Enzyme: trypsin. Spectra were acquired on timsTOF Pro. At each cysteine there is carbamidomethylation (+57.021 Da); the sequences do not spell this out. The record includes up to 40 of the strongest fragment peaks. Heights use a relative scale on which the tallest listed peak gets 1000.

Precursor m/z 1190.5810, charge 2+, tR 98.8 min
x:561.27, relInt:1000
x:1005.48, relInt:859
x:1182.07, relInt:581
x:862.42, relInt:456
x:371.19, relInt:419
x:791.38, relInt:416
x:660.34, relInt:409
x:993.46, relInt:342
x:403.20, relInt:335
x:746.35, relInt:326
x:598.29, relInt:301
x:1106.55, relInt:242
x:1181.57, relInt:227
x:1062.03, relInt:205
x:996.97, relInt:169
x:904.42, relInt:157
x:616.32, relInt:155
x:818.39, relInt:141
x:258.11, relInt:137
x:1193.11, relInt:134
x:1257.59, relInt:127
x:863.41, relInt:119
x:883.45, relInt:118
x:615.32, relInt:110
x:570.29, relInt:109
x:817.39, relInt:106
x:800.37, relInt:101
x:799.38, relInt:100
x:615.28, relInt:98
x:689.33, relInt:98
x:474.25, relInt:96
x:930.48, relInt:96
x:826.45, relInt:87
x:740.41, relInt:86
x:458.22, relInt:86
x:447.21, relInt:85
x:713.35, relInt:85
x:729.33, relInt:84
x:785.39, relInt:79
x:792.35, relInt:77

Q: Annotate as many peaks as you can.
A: {"y6": 561.27, "y19^2": 1005.48, "precursor-NH3^2": 1182.07, "y9": 862.42, "b3": 371.19, "y8": 791.38, "y7": 660.34, "y10": 993.46, "y4": 403.20, "b6": 746.35, "b5-NH3": 598.29, "y11": 1106.55, "precursor-H2O^2": 1181.57, "y20^2": 1062.03, "y19-NH3^2": 996.97, "b2": 258.11, "b11-NH3": 1257.59, "b5": 615.32, "b7": 817.39, "b7-NH3": 800.37, "b7-H2O": 799.38, "y5": 474.25, "TENI internal": 458.22, "PFMA internal": 447.21, "b6-NH3": 729.33}

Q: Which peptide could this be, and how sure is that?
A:
#1 QELPFMATENIIMAMVSAGGNR, 0.99